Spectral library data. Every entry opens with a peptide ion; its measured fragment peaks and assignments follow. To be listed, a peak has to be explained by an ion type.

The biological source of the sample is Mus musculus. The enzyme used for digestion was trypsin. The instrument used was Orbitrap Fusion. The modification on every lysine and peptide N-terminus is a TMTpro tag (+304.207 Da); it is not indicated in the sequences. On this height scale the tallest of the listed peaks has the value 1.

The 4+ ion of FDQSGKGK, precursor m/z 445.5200
120.081 0.25 "imm. F" / 305.215 0.99 "cleaved tag" / 362.237 0.99 "y5+++" / 424.289 0.31 "a1" / 451.321 0.14 "y1" / 452.284 0.98 "b1"
499.338 0.25 "y4++" / 508.344 0.40 "y2" / 567.312 1.00 "b2" / 695.369 0.12 "b3"
Match confidence: 99%

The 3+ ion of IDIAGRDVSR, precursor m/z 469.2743
112.087 0.09 "imm. R-NH3" / 158.093 0.12 "y1-NH3" / 172.108 0.04 "y3-H2O++" / 175.119 0.58 "y1" / 185.129 0.05 "int. IA" / 201.124 0.11 "int. DI-CO"
229.119 0.07 "int. DI" / 245.125 0.08 "y2-NH3" / 262.152 0.11 "y2" / 305.215 0.18 "cleaved tag" / 343.210 0.05 "y3-H2O" / 361.220 0.51 "y3"
380.708 0.07 "y7++" / 390.304 0.07 "a1" / 418.299 0.12 "b1" / 437.250 1.00 "y8++" / 459.220 0.04 "y4-NH3" / 476.248 0.14 "y4"
486.252 0.05 "y9-NH3++" / 533.327 0.65 "b2" / 646.410 0.14 "b3" / 672.344 0.38 "y6-NH3" / 743.381 0.59 "y7-NH3" / 856.464 0.12 "y8-NH3"
971.493 0.39 "y9-NH3"
Match confidence: 99%

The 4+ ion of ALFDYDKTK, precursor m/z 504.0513
120.081 0.94 "imm. F" / 136.076 0.93 "imm. Y" / 251.104 0.35 "int. DY-CO" / 263.103 0.12 "int. FD" / 276.688 0.04 "y2++" / 279.098 0.13 "int. DY"
305.215 0.50 "cleaved tag" / 348.258 0.20 "a1" / 376.253 0.90 "b1" / 451.321 0.42 "y1" / 461.342 0.07 "a2" / 489.337 1.00 "b2"
492.840 0.21 "y3++" / 534.356 0.04 "y2-H2O" / 548.338 0.09 "int. DK" / 550.354 0.23 "y4++" / 552.369 0.32 "y2" / 608.413 0.05 "a3"
622.880 0.03 "y5-H2O++" / 631.885 0.07 "y5++" / 636.406 0.22 "b3" / 689.403 0.03 "y6++" / 751.432 0.69 "b4"
Match confidence: 99%

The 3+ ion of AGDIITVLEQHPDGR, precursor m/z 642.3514
110.072 0.14 "imm. H" / 175.119 0.05 "y1" / 197.129 0.07 "int. IT-H2O" / 215.114 0.05 "y2-NH3" / 215.140 0.05 "int. IT" / 232.141 0.67 "y2"
235.120 0.05 "int. HP" / 243.135 0.03 "int. LE" / 270.110 0.04 "int. PDG" / 305.215 0.04 "cleaved tag" / 347.168 0.03 "y3" / 350.147 0.03 "int. HPD"
376.253 0.05 "b1" / 377.158 0.03 "int. EQH-H2O" / 395.168 0.04 "int. EQH" / 427.195 0.05 "y4-NH3" / 433.274 0.03 "b2" / 444.221 0.36 "y4"
548.302 1.00 "b3" / 581.281 0.14 "y5" / 633.391 0.07 "a4" / 661.385 0.83 "b4" / 691.330 0.04 "y6-H2O" / 692.312 0.06 "y6-NH3"
709.339 0.16 "y6" / 746.472 0.04 "a5" / 774.469 0.23 "b5" / 838.382 0.22 "y7" / 857.506 0.22 "b6-H2O" / 875.518 0.14 "b6"
951.465 0.25 "y8" / 956.578 0.04 "b7-H2O" / 1050.535 0.12 "y9" / 1087.664 0.03 "b8" / 1151.581 0.15 "y10"
Match confidence: 99%

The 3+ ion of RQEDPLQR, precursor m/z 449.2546
112.087 0.03 "imm. R-NH3" / 158.093 0.08 "y1-NH3" / 175.119 0.34 "y1" / 231.162 0.04 "b1++" / 257.162 0.06 "y4++" / 286.152 0.08 "y2-NH3"
303.179 0.07 "y2" / 305.215 0.04 "cleaved tag" / 339.204 0.07 "int. PLQ" / 359.713 0.10 "b3++" / 417.227 0.38 "b4++" / 465.754 0.05 "b5++"
496.290 0.12 "y4-NH3" / 513.316 1.00 "y4" / 572.351 0.08 "b2-NH3" / 701.394 0.04 "b3-NH3" / 757.386 0.05 "y6" / 885.444 0.10 "y7"
Match confidence: 99%

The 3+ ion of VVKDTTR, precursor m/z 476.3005
158.093 0.11 "y1-NH3" / 175.119 0.49 "y1" / 259.141 0.06 "y2-NH3" / 276.168 0.10 "y2" / 305.216 0.15 "cleaved tag" / 359.205 0.07 "y3-H2O"
360.190 0.03 "y3-NH3" / 376.289 0.08 "a1" / 377.216 1.00 "y3" / 404.284 0.30 "b1" / 468.332 0.10 "b3++" / 492.243 0.11 "y4"
503.353 0.11 "b2" / 525.846 0.24 "b4++" / 924.545 0.04 "y5" / 1023.612 0.06 "y6"
Match confidence: 99%